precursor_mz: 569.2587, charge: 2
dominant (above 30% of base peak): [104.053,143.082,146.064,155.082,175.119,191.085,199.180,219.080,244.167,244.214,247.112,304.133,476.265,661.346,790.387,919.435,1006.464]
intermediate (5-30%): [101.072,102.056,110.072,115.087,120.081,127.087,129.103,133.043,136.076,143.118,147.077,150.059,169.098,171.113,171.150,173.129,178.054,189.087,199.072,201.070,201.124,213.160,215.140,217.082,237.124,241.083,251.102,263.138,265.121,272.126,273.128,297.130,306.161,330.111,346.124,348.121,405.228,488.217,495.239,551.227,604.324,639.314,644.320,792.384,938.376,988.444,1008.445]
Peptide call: MSEEGQAVMR (prob. 0.90)
Modifications: none | Elemental formula: C44H76N14O17S2 | Share of listed intensity explained: 50% | Bonds covered: 9 of 9 | Residues whose order the peaks leave open: none
Fragment matches: 104.053 [Imm-M]; 661.346 [y6]; 790.387 [y7]; 919.435 [y8]; 1006.464 [y9]; 191.085 [a2]; 219.080 [b2]; 476.265 [y4]; 175.119 [y1]; 306.161 [y2]; 201.070 [b2-H2O]; 330.111 [b3-H2O]; 217.082 [int SE]; 102.056 [Imm-E]; 189.087 [int SE-CO]; 171.113 [int AV]; 405.228 [y3]; 143.118 [int AV-CO]; 199.072 [int SE-H2O]; 604.324 [y5]; 346.124 [int SEE]; 988.444 [y9-H2O]; 348.121 [b3]; 644.320 [y6-NH3]; 101.072 [Imm-Q]

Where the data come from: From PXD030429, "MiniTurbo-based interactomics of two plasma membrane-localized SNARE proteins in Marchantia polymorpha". The sample was taken from Marchantia polymorpha. The study sets up miniTurbo-based proximity biotin labelling in the liverwort Marchantia polymorpha, using the plasma membrane SNARE proteins MpSYP12A and MpSYP13B as baits. Streptavidin pulldowns are compared with a Myc co-immunoprecipitation approach to identify candidate interactors of each SNARE. The digesting enzyme was trypsin. Mass spectrometer Q Exactive, fragmentation HCD.